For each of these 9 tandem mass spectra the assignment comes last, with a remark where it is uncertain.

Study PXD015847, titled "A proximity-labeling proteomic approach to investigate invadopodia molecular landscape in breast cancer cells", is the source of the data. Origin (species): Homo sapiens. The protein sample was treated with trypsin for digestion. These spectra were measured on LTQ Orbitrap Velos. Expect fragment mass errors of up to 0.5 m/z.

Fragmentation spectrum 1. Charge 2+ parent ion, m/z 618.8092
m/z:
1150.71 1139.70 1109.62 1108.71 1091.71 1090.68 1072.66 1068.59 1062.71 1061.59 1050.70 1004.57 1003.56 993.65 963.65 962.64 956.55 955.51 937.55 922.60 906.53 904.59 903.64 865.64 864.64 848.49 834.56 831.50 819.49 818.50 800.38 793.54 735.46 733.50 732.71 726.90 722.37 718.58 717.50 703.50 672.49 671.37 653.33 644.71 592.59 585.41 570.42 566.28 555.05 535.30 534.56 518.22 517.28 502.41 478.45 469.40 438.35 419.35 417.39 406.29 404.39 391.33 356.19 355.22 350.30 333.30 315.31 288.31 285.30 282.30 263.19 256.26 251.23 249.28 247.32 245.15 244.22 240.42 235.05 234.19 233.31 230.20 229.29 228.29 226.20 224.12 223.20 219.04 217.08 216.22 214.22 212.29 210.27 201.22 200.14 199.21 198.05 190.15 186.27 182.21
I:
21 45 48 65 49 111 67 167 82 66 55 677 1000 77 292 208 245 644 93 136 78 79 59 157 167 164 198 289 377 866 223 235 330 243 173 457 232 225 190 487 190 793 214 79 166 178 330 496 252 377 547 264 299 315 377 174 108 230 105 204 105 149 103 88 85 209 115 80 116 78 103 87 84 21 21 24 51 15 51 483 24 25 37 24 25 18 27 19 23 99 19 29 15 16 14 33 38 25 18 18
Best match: PALHFHQGDSK [99%]
Matched intensity: 53% | Protein match: TBC1 domain family member 15 (TBC1D15, Q8TC07) | Protein's organism: Homo sapiens | Cleavage: one end was not made by the enzyme
Assigned peaks: b9 at 1003.56; y7 at 818.50; y6 at 671.37; b9 M+1 at 1004.57; y8 at 955.51; b5 at 566.28; b6 at 703.50; y2 at 234.19; y8^2+ at 478.45; y7 M+1 at 819.49; y10^2+ at 570.42; b9^2+ at 502.41; y5-17 at 517.28; b7 at 831.50; y8 M+1 at 956.55; b4 at 419.35; y6-18 at 653.33; y4 at 406.29; y6 M+1 at 672.49; y9 at 1068.59; a4 at 391.33; b10 at 1090.68; y2-18 at 216.22; b3 at 282.30; b10-18 at 1072.66; y9-18 at 1050.70; b10 M+1 at 1091.71; y10 at 1139.70

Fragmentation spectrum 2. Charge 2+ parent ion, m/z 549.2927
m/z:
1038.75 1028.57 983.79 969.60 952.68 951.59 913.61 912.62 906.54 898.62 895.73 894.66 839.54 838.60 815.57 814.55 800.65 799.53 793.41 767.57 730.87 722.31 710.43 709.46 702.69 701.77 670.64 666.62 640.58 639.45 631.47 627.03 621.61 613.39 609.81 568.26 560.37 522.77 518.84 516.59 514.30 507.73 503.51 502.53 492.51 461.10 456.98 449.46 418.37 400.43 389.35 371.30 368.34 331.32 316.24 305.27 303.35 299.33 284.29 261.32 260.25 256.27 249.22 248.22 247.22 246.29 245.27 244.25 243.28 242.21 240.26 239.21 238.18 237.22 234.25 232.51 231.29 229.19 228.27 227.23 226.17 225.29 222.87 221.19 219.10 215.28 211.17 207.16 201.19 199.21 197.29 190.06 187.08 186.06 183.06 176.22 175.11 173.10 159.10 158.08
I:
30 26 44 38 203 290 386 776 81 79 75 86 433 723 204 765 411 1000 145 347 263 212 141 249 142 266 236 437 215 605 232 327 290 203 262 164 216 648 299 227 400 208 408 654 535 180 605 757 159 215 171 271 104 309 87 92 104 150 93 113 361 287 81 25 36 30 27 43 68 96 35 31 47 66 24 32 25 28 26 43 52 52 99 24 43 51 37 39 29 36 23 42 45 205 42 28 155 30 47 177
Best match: [Carbamidomethyl]-GALC[Carbamidomethyl]HLELK [70%]; another sequence or form [30%]
Assigned peaks: y6 at 799.53; y7 at 912.62; b7 at 838.60; y4 at 502.53; y7^2+ at 456.98; y5 at 639.45; y8^2+ at 492.51; b7 M+1 at 839.54; y6 M+1 at 800.65; y7 M+1 at 913.61; y2 at 260.25; b8 at 951.59; y3-18 at 371.30; b6 at 709.46; y6^2+ at 400.43; y5 M+1 at 640.58; b2 at 186.06; b8 M+1 at 952.68; y3 at 389.35; b3 at 299.33; b6 M+1 at 710.43; y2-18 at 242.21

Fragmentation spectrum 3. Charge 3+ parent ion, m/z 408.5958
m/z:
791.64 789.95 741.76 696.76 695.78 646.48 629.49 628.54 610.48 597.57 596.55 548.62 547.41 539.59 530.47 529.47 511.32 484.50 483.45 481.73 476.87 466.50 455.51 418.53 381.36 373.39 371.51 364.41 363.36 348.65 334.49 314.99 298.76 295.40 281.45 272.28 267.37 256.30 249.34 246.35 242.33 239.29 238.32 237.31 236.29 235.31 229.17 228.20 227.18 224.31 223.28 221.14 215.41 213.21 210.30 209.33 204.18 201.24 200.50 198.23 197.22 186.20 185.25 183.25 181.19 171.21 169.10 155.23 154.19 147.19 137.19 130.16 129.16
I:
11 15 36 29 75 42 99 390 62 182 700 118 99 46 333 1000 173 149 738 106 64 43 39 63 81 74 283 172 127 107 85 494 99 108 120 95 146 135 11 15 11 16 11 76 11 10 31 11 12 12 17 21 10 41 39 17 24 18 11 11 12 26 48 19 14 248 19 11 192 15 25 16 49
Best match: KLAGILVE[Dehydrated]LTGK [65%]; KLAGILVELT[Dehydrated]GK [20%]
Localization is not certain.
Protein match: Bifunctional ligase/repressor BirA (birA, P06709) | Protein's organism: Escherichia coli
Assigned peaks for the leading candidate: y5 at 529.47; b5 at 483.45; b6 at 596.55; y6^2+ at 314.99; y6 at 628.54; y5 M+1 at 530.47; y7^2+ at 371.51; b6 M+1 at 597.57; b10^2+ or y5-18 at 511.32; b5 M+1 at 484.50; y11^2+ at 548.62; b3-18 at 295.40; b7^2+ at 348.65; b6^2+ at 298.76; y6 M+1 at 629.49; b7 at 695.78; y4 at 418.53; y6-18 at 610.48; y1-18 at 129.16; b5-17 at 466.50; y7 at 741.76; b7 M+1 at 696.76; y2 at 204.18

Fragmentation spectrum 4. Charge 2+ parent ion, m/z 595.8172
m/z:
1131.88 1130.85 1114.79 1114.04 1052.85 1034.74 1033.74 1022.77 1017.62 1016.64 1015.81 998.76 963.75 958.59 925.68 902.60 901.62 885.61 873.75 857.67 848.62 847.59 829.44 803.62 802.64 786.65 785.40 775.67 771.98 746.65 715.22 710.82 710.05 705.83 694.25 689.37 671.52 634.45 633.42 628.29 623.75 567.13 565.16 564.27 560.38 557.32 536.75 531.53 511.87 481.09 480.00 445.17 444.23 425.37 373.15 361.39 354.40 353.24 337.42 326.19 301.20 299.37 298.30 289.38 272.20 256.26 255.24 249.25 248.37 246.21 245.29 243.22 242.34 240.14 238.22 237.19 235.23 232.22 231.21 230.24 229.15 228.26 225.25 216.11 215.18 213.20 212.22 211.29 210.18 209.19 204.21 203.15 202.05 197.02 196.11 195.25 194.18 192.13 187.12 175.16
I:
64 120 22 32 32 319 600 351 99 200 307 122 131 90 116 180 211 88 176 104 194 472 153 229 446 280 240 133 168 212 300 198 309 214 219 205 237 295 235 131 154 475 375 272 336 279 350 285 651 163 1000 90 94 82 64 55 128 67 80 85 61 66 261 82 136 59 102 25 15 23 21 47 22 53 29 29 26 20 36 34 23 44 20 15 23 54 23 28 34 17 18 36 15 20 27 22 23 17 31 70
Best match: RWTLGGMVNR isolated at M+1 [99%]
Matched intensity: 29% | Protein match: SH3 and PX domain-containing protein 2A (SH3PXD2A, Q5TCZ1) | Protein's organism: Homo sapiens
Assigned peaks: y9 at 1033.74; y8 at 847.59; b7 at 802.64; y9 M+1 at 1034.74; b9 at 1015.81; b4 at 557.32; b6 at 671.52; y6 at 633.42; b7 M+1 at 803.62; y7 at 746.65; b8 at 901.62; b9 M+1 at 1016.64; y8 M+1 at 848.62; y2-17 at 272.20; b3 at 444.23; b2-17 at 326.19; y2 at 289.38; y1 at 175.16

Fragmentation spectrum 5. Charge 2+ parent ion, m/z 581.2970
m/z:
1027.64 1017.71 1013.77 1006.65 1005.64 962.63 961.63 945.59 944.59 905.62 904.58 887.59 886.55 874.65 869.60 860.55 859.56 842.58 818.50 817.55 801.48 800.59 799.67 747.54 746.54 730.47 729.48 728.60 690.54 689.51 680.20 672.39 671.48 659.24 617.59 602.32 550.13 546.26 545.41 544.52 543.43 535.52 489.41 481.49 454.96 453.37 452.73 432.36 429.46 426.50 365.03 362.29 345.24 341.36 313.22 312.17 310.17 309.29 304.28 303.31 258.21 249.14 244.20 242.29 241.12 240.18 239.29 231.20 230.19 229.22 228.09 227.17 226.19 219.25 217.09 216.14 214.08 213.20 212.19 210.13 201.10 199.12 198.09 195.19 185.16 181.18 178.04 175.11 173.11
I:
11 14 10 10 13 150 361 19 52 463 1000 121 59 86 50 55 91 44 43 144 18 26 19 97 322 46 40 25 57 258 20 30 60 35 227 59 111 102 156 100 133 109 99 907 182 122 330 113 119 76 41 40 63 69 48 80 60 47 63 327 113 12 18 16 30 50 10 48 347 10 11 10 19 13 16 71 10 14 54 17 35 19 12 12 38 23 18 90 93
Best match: [Carbamidomethyl]-SISQEQEKR [70%]; another sequence or form [30%]
Assigned peaks: y7 at 904.58; y7 M+1 at 905.62; a2 at 230.19; y7^2+ at 452.73; y2 at 303.31; y5 at 689.51; y6 at 817.55; y4-17 at 543.43; y7-17 at 887.59; y3 at 432.36; b2 at 258.21; b7 at 859.56; y1 at 175.11; b3 at 345.24; y5-18 at 671.48; y7-18 at 886.55; b5 at 602.32; y5 M+1 at 690.54; b7 M+1 at 860.55; b2-18 at 240.18; b6 at 730.47; b7-17 at 842.58; y6 M+1 at 818.50

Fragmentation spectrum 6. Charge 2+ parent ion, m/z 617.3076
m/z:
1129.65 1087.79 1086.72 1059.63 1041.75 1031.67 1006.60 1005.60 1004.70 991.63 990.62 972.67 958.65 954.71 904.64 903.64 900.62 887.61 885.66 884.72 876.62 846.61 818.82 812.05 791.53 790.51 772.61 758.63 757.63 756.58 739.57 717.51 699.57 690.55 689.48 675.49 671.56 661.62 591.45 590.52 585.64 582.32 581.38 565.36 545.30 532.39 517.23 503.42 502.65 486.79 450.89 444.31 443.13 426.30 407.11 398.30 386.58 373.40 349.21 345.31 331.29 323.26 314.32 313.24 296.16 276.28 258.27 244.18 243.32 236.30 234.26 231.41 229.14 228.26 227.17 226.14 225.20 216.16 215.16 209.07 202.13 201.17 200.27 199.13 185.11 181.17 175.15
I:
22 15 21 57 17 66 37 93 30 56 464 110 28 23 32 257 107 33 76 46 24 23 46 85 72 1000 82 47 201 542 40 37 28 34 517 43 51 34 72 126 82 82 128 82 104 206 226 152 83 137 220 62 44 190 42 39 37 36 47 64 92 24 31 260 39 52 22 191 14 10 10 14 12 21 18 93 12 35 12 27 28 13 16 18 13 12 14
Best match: NESLTATD[Carbamidomethyl]GLR [75%]; another sequence or form [25%]
Assigned peaks: y7 at 790.51; y6 at 689.48; y9 at 990.62; b3-18 at 313.24; y8 at 903.64; y4 at 517.23; b2 at 244.18; b4-18 at 426.30; y9-18 at 972.67; b5 at 545.30; b2-18 at 226.14; b3 at 331.29; y8-18 at 885.66; y7 M+1 at 791.53; y3 at 345.31; b4 at 444.31; b10 at 1059.63; y9 M+1 at 991.63; b7 at 717.51; a2 at 216.16; y6 M+1 at 690.55; y8 M+1 at 904.64

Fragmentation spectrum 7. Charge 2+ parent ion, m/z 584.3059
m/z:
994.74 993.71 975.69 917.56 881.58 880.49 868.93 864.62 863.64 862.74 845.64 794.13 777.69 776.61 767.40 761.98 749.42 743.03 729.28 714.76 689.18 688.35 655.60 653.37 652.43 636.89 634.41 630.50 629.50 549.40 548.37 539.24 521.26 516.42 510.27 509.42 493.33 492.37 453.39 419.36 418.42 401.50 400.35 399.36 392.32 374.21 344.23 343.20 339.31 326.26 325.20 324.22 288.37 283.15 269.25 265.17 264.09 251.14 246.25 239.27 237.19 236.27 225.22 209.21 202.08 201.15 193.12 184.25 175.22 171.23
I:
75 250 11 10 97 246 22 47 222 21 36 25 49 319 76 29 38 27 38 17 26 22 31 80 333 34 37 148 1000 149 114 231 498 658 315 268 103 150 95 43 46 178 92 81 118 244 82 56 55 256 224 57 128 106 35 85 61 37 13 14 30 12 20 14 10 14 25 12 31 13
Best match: [Formyl]-EFSFLDILR [90%]
Matched intensity: 62% | Protein match: TBC1 domain family member 15 (TBC1D15, Q8TC07) | Protein's organism: Homo sapiens
Assigned peaks: y5 at 629.50; y4 at 516.42; b4-18 at 521.26; b5 at 652.43; y6 at 776.61; b8 or y8-17 at 993.71; b7 at 880.49; b3-18 at 374.21; b4 at 539.24; y7 at 863.64; y3 at 401.50; y5 M+1 at 630.50; y2 at 288.37; b3 at 392.32; b7 M+1 at 881.58; b5 M+1 at 653.37; b6 at 767.40; y6 M+1 at 777.69; y7 M+1 at 864.62; b6-18 at 749.42; b5-18 at 634.41; y7-18 at 845.64; y1 at 175.22

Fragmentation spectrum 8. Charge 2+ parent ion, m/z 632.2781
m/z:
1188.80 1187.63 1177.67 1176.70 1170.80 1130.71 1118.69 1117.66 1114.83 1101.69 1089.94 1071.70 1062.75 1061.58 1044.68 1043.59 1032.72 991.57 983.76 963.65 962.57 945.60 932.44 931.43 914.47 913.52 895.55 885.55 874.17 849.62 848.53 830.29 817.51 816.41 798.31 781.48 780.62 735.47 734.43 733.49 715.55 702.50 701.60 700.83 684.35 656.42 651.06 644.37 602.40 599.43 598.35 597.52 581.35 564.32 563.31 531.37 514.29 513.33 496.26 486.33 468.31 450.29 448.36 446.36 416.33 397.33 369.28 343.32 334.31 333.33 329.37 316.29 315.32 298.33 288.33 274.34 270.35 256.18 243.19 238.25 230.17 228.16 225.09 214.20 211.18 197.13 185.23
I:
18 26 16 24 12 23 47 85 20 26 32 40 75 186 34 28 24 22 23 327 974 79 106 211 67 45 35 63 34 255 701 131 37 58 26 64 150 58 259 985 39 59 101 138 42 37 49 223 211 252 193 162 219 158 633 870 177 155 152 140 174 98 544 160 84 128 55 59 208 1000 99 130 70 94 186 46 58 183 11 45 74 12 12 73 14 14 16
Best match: [Formyl]-SSVNDIGDDWK [60%]; SS[Formyl]VNDIGDDWK [15%]; S[Formyl]SVNDIGDDWK [15%]
Localization is not certain.
Protein match: Avidin (AVD, P02701) | Protein's organism: Gallus gallus
Assigned peaks for the leading candidate: y2 at 333.33; y6 at 733.49; y8 at 962.57; b5 at 531.37; y7 at 848.53; y4 at 563.31; y3 at 448.36; y8 M+1 at 963.65; y6 M+1 at 734.43; y7 M+1 at 849.62; b6 at 644.37; y5-18 at 602.40; b9 at 931.43; y9 at 1061.58; b5-17 at 514.29; y4 M+1 at 564.32; b5-18 at 513.33; y2-17 at 316.29; b9 M+1 at 932.44; b10 at 1117.66; b4 at 416.33; y8-17 at 945.60; y9 M+1 at 1062.75; y2-18 at 315.32; b9-17 at 914.47; b8 at 816.41; b10 M+1 at 1118.69; a3 at 274.34; b9-18 at 913.52; b7-17 at 684.35; y6-18 at 715.55; b8 M+1 at 817.51; y9-17 at 1044.68; y9-18 at 1043.59; y10-18 at 1130.71; b2-18 at 185.23

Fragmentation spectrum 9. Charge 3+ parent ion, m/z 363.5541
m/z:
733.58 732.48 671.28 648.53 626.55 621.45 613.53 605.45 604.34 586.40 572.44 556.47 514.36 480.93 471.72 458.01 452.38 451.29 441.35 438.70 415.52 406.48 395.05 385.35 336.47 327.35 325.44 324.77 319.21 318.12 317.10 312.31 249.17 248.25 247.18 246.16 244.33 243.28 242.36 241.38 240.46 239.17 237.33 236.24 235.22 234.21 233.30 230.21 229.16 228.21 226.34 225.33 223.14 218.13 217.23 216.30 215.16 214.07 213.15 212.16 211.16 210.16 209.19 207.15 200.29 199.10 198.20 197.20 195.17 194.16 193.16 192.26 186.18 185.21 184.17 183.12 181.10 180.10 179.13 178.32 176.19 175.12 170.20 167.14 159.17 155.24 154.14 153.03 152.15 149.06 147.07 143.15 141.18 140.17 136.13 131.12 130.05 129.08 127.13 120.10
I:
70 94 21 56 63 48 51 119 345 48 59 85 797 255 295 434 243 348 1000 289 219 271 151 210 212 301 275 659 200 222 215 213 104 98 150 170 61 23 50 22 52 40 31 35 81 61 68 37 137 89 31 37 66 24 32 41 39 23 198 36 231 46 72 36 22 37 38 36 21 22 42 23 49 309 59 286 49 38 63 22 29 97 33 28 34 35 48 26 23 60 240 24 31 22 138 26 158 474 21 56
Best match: [Acetyl]-RLEYKPIK [85%]; another sequence or form [15%]
Matched intensity: 32% | Protein match: Pyruvate carboxylase, mitochondrial (PC, P11498) | Protein's organism: Homo sapiens
Assigned peaks: b3 at 441.35; y5^2+ at 324.77; y1-18 at 129.08; b4 at 604.34; b7^2+ at 471.72; b6-18^2+ at 406.48; y1 at 147.07; b6^2+ at 415.52; b2 at 312.31; imm Y at 136.13; b4 M+1 at 605.45; b5 at 732.48; y5 at 648.53